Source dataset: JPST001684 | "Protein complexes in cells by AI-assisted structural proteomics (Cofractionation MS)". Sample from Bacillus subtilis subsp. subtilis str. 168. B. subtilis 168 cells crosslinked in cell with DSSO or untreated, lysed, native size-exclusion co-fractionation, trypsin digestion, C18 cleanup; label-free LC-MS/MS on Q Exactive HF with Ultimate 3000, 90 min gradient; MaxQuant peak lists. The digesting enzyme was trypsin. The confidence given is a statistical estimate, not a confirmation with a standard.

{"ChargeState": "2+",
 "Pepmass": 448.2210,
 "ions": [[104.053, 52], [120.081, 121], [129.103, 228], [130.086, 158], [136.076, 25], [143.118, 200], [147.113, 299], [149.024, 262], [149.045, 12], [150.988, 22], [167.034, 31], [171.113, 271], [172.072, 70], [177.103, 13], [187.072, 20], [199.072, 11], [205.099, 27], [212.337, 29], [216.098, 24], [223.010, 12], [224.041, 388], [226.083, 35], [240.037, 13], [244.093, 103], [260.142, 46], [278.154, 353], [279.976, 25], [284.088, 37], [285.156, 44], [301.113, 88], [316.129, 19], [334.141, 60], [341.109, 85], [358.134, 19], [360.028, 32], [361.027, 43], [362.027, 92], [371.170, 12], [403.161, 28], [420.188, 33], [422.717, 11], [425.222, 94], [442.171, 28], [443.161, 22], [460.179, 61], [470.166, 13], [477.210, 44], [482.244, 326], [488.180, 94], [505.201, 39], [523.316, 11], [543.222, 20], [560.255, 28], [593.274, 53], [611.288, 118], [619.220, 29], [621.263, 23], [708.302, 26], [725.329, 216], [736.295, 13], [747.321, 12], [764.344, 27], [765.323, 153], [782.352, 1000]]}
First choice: LGNEGFMK
How sure: firm
Chemical formula: C39H62N10O12S | Precursor mass error: +0.6 ppm | Cleavages seen: 7 of 7 | Protein: Valine--tRNA ligase (valS, Q05873) | Neutral mass: 894.427 Da
Labelled peaks:
- y1 +K, 147.113
- y2 +M, 278.154
- y3 +F, 425.222
- y4 +G, 482.244
- y5 +E, 611.288
- y6 +N, 725.329
- y7 +G, 782.352
- b2 +LG, 171.113
- b3 +N, 285.156
- y1-H2O, 129.103
- y1-NH3, 130.086
- y2-H2O, 260.142
- y5-H2O, 593.274
- y6-NH3, 708.302
- y7-H2O, 764.344
- y7-NH3, 765.323
- a2, 143.118
- GN internal, 172.072
- GF-CO internal, 177.103
- EG internal, 187.072
- GF internal, 205.099
- NE-CO internal, 216.098
- NE-H2O internal, 226.083
- NE internal, 244.093
- GNE internal, 301.113
- EGF-H2O internal, 316.129
- EGF internal, 334.141
- GNEG internal, 358.134
- M immonium, 104.053
- F immonium, 120.081